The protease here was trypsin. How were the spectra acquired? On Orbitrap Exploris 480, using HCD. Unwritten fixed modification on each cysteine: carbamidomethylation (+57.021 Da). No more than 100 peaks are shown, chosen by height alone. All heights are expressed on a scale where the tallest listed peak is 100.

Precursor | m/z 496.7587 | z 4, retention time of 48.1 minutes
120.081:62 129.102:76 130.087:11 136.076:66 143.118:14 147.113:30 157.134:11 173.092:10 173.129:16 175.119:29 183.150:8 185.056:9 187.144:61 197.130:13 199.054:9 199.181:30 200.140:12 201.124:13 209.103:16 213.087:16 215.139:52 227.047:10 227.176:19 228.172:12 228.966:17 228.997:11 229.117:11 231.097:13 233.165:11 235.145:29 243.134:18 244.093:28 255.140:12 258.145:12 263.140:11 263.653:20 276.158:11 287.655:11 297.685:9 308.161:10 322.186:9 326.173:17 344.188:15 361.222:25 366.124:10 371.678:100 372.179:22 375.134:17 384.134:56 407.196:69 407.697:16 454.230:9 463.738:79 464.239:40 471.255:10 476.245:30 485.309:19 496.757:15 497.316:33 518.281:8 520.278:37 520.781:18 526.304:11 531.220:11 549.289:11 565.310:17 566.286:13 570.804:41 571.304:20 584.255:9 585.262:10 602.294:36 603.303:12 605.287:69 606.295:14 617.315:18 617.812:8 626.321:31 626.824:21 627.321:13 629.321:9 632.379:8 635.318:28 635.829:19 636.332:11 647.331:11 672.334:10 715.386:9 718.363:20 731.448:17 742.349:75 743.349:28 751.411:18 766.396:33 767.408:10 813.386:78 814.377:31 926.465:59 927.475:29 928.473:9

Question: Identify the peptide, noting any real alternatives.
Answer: {"VKDQMLETILAHEDVSR": "99%"}

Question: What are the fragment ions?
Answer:
- 175.12: y1
- 361.22: y3
- 476.25: y4
- 605.29: y5
- 742.35: y6
- 371.68: y6++
- 813.39: y7
- 407.20: y7++
- 926.47: y8
- 463.74: y8++
- 520.28: y9++
- 570.80: y10++
- 635.32: y11++
- 228.17: b2
- 471.26: b4
- 602.29: b5
- 715.39: b6
- 344.19: y3-NH3
- 626.32: y11-H2O++
- 326.17: b3-NH3
- 454.23: b4-NH3
- 585.26: b5-NH3
- 496.76: prec++++
- 187.14: int(TI-CO)
- 197.13: int(TI-H2O)
- 199.18: int(IL-CO)
- 209.10: int(AH)
- 213.09: int(ET-H2O)
- 215.14: int(TI)
- 227.18: int(IL)
- 231.10: int(ET)
- 243.13: int(LE)
- 244.09: int(DQ)
- 322.19: int(LAH)
- 375.13: int(DQM)
- 372.18: y6++ 13C
- 407.70: y7++ 13C
- 464.24: y8++ 13C
- 520.78: y9++ 13C
- 571.30: y10++ 13C
- 603.30: b5 13C
- 606.30: y5 13C
- 626.82: y11-H2O++ 13C
- 627.32: y11-H2O++ 13C2
- 743.35: y6 13C
- 927.48: y8 13C
- 928.47: y8 13C2